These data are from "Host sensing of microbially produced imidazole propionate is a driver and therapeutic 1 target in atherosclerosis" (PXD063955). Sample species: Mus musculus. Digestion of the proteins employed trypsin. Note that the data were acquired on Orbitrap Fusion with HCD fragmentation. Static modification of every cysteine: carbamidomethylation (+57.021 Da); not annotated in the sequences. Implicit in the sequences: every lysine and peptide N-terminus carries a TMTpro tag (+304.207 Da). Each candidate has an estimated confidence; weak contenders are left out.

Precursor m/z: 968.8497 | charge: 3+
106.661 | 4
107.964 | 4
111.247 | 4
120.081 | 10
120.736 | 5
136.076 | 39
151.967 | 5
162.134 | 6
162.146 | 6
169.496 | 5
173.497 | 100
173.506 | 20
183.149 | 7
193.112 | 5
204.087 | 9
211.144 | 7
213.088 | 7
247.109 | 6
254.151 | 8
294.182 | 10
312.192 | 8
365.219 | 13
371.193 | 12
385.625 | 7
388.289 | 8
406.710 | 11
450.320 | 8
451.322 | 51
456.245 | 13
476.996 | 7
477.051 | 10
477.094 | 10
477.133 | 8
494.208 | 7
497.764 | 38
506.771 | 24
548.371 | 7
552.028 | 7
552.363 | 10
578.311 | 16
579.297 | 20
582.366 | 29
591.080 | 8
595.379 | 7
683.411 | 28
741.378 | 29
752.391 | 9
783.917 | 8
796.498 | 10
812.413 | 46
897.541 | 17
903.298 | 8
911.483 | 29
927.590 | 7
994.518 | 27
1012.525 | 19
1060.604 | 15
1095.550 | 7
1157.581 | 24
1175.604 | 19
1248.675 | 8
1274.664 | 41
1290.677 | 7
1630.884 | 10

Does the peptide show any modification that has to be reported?
None to report.

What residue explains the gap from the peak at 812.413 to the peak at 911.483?
The two peaks differ by 99.070; this matches valine (V), residue mass 99.068.

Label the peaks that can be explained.
451.32 [y(1)], 582.37 [y(2)], 683.41 [y(3)], 796.50 [y(4)], 897.54 [y(5)], 1060.60 [y(6)], 1248.68 [y(8)], 1630.88 [y(12)], 578.31 [b(3)], 741.38 [b(4)], 812.41 [b(5)], 911.48 [b(6)], 1012.53 [b(7)], 1175.60 [b(8)], 1274.66 [b(9)], 994.52 [b(7)-H2O], 1157.58 [b(8)-H2O], 183.15 [int. PL-CO], 211.14 [int. PL], 294.18 [int. PLT-H2O], 312.19 [int. PLT], 136.08 [imm(Y)]

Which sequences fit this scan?
DGTYAVTYVPLTAGMYTLTMK (prob. 0.99)

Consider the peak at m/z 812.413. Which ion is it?
At m/z 812.413: b(5), corresponding to the first 5 residues (DGTYA), charge 1+.

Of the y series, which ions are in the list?
y1, y2, y3, y4, y5, y6, y8 and y12.